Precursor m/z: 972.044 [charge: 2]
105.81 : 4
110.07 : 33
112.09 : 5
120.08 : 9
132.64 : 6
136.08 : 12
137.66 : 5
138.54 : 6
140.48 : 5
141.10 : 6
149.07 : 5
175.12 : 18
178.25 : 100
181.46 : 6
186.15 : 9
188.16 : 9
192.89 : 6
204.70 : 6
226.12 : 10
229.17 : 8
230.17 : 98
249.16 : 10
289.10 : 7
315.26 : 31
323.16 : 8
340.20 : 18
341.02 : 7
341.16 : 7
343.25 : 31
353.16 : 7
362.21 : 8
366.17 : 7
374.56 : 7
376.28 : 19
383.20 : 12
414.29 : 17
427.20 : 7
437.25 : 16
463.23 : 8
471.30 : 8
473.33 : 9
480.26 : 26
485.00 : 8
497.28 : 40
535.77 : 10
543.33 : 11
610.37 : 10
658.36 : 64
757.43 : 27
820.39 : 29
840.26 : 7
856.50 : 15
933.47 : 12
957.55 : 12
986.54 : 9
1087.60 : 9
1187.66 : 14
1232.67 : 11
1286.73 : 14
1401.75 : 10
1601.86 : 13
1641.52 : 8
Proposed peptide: [TMT6plex]-LAEDVVTFQTLPPQR
Estimated probability: 99%
Competing matches: none close
Modified residues: a TMT 6/10/11-plex tag on the N-terminus
Calculated mass: 1942.0727 Da
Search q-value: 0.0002
From protein: Exportin-5 (XPO5, Q9HAV4)
Position in protein: 160-174
Organism: Homo sapiens
Order not fixed by the main ion series: F8-Q9, P12-Q14
Peak annotations:
immonium R-NH3	112.09
immonium F	120.08
y1	175.12
cleaved tag	230.17
a1	315.26
b1	343.25
y3-NH3	383.20
b2	414.29
y4-NH3	480.26
y4	497.28
b3	543.33
y5	610.37
b4	658.36
b5	757.43
b6	856.50
b7	957.55
y8	986.54
y9	1087.60
b9	1232.67

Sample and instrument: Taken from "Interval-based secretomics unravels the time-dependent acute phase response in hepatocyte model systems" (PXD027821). The sample comes from Homo sapiens. Recorded for this sample: material: secretome (cell culture supernatant). The protease used was trypsin. MS/MS acquired on Q Exactive.